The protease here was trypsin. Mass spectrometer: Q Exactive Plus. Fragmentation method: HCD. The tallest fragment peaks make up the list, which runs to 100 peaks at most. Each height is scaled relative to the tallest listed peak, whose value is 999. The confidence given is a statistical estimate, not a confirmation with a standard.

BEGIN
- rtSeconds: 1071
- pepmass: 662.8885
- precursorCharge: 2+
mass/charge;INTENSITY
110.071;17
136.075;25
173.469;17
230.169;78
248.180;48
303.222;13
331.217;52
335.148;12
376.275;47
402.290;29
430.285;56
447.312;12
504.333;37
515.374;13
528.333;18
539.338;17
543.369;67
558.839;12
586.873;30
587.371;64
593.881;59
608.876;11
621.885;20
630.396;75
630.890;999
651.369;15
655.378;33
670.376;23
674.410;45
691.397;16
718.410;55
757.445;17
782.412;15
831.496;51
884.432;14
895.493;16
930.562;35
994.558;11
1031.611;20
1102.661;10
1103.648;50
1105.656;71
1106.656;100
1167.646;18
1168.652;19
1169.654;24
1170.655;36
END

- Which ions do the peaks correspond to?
  376.275 y1 +K[TMT6plex]; 447.312 y2 +A; 504.333 y3 +G; 651.369 y4 +M[Oxidation]; 782.412 y5 +M; 895.493 y6 +L; 994.558 y7 +V; 331.217 b1 +[TMT6plex]-T; 430.285 b2 +V; 543.369 b3 +L; 674.410 b4 +M; 587.371 y4-CH4SO; 718.410 y5-CH4SO; 831.496 y6-CH4SO; 930.562 y7-CH4SO; 757.445 b5-CH4SO; 303.222 a1; 402.290 a2; 515.374 a3; 630.890 precursor-CH4SO 2+; 230.169 whole tag

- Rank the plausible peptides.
  1. [TMT6plex]-TVLMM[Oxidation]GAK[TMT6plex], probability 99%

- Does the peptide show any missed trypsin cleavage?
  Missed cleavages: none.

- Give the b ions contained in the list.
  b1, b2, b3 and b4.

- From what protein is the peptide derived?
  Elongation factor 2 (CTHT_0033570, G0S5T7, Chaetomium thermophilum), residues 436 to 443.

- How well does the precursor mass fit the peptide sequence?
  The error is -2.7 ppm relative to the theoretical m/z of 662.8903.